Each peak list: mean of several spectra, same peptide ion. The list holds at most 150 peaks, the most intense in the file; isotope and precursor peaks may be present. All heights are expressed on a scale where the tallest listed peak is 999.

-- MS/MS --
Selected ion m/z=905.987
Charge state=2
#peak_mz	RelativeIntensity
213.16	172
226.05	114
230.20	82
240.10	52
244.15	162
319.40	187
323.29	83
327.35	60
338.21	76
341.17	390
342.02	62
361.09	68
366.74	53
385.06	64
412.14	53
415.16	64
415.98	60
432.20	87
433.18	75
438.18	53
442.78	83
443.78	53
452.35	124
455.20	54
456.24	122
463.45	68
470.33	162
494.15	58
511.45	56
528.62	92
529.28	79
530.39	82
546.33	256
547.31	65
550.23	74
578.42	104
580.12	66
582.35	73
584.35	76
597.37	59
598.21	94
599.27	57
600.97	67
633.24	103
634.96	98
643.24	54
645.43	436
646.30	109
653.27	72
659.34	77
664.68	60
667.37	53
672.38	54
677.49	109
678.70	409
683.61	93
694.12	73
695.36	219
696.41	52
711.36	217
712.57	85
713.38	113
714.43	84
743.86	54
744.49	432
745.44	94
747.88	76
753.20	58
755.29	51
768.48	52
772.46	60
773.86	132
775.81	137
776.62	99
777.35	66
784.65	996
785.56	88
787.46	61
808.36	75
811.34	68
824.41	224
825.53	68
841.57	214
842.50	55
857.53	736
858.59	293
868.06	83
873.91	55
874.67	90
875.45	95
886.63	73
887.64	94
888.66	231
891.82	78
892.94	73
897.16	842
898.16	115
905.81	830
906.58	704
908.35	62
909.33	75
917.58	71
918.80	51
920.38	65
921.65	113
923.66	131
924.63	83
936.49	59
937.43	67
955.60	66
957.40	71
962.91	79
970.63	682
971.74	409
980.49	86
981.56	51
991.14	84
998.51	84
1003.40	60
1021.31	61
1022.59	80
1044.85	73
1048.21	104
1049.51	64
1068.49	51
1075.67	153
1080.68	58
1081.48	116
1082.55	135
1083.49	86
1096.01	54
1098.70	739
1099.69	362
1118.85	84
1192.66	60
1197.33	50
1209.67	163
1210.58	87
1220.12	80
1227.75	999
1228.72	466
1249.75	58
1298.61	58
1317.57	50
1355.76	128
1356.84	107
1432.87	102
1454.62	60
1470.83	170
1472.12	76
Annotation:
432.20,y4
546.33,y5 +N
645.43,y6 +V
744.49,y7 +V
857.53,y8 +L
970.63,y9 +L
1098.70,y10 +Q
1227.75,y11 +E
1355.76,y12 +K
678.70,y12^2+
1470.83,y13 +D
784.65,y14^2+ +P
244.15,b2 +EN
341.17,b3 +P
456.24,b4 +D
584.35,b5 +K
713.38,b6 +E
529.28,y5-NH3
1080.68,y10-H2O
226.05,b2-H2O
438.18,b4-H2O
695.36,b6-H2O
824.41,b7-NH3
936.49,b8-H2O
937.43,b8-NH3
1049.51,b9-H2O
841.57,y15^2+ or b7
897.16,p-H2O^2+
547.31,y5 isotope
646.30,y6 isotope
745.44,y7 isotope
825.53,b7-NH3 isotope
858.59,y8 isotope
971.74,y9 isotope
1099.69,y10 isotope
1228.72,y11 isotope
1356.84,y12 isotope
Proposed peptide: ENPDKEQLLVVNLSGR - 99%
Modified residues: none | Theoretical neutral mass: 1809.9585 Da | Explained intensity: 51% | Order taken from the database: E1-N2, L13-R16

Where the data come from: Source species: Escherichia coli. The peptide ions were fragmented by HCD. Fragment tolerance: 0.5 m/z.